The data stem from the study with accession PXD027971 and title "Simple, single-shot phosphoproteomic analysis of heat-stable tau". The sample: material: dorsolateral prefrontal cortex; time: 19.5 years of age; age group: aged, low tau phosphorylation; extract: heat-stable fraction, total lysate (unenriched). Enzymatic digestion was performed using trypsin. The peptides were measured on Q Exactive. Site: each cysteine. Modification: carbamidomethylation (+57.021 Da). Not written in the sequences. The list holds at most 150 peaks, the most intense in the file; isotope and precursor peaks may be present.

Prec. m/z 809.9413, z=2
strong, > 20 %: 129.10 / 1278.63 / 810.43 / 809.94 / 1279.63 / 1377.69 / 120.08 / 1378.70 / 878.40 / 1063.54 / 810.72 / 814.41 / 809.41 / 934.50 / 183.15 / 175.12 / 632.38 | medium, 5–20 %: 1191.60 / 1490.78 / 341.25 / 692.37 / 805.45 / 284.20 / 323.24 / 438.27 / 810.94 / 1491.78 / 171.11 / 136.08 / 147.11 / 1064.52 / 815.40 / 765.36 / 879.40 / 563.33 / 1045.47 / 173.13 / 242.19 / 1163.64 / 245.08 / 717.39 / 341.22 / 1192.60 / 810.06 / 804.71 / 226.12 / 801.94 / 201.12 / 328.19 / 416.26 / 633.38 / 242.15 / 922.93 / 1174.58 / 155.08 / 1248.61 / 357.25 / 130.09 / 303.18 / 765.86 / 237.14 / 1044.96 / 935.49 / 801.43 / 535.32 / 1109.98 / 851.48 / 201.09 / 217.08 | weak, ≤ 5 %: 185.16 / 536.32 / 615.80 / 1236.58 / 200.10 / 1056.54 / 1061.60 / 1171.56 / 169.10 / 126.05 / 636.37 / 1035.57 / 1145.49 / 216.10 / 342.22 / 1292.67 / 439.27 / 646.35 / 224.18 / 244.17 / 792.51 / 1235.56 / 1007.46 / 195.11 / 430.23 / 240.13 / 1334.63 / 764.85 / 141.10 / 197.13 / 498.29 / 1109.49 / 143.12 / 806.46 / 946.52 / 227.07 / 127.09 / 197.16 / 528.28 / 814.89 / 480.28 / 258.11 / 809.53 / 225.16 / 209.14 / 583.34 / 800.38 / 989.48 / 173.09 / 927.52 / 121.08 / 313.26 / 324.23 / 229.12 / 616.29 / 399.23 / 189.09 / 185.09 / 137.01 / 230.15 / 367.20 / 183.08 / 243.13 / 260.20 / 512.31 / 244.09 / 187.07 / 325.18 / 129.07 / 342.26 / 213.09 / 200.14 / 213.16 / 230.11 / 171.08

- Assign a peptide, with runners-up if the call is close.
  #1 KLVSQEEIEFIQR (near certain, 99%)

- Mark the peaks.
  175.12: y1; 303.18: y2; 416.26: y3; 563.33: y4; 692.37: y5; 805.45: y6; 934.50: y7; 1063.54: y8; 1191.60: y9; 1278.63: y10; 1377.69: y11; 1490.78: y12; 242.19: b2; 341.25: b3; 927.52: b8; 1174.58: y9-NH3; 224.18: b2-H2O; 225.16: b2-NH3; 323.24: b3-H2O; 324.23: b3-NH3; 313.26: a3; 801.43: parent-NH3 2+; 120.08: imm F; 121.08: imm F isotope; 342.26: b3 isotope; 806.46: y6 isotope; 1192.60: y9 isotope; 1279.63: y10 isotope; 1378.70: y11 isotope; 1491.78: y12 isotope

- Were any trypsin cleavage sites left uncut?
  1, after K1.